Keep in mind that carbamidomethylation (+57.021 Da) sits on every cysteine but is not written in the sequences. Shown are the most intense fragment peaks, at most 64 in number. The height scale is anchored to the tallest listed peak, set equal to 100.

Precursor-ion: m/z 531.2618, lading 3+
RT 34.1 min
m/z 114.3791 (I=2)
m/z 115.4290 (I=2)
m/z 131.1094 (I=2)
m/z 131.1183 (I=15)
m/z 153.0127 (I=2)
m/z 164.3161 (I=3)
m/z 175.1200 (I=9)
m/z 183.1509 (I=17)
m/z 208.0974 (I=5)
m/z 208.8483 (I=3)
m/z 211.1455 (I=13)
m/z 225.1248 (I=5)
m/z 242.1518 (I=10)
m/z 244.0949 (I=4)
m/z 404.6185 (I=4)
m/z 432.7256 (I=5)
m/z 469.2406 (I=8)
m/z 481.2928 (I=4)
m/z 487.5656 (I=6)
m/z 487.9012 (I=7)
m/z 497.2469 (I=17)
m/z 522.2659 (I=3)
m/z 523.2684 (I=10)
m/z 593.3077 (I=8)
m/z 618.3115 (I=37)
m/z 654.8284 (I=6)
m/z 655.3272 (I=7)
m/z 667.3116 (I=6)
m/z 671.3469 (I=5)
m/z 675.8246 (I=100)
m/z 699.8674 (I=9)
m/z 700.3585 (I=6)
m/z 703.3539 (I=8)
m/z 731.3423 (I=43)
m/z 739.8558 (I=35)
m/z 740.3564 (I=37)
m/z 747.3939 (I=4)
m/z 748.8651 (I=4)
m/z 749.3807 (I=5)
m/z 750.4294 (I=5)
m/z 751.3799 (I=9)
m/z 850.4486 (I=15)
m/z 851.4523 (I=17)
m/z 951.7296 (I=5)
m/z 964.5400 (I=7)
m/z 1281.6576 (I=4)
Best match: LQDLEERDAFAER [99%]
Mods: none | Chemical formula: C67H106N20O25 | Calculated mass: 1590.7638 Da | Backbone bonds with an ion: 8 of 12 | Protein match: Pre-mRNA-splicing factor ATP-dependent RNA helicase DHX16 (DHX16, O60231) | Protein positions: 172-184 | Measured neutral mass: 1590.764 Da | Order not fixed by the main ion series: L4-E5, R7-D8, F10-E12
Identified fragments:
175.12	y1
225.12	b2-NH3
242.15	b2
244.09	int QD
432.73	y7²⁺
497.25	y8²⁺
522.27	y4
593.31	y5
618.31	y10²⁺
667.31	y11-NH3²⁺
675.82	y11²⁺
731.34	y12-NH3²⁺
739.86	y12²⁺
740.36	y12²⁺ iso1

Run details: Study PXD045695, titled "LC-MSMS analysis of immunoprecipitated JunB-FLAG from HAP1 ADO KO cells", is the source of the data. Organism(s): Homo sapiens. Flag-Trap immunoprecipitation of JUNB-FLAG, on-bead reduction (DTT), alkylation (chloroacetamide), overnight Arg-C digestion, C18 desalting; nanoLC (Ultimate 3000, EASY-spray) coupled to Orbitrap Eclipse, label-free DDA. MS2 spectra: HCD, acquired on Orbitrap Eclipse.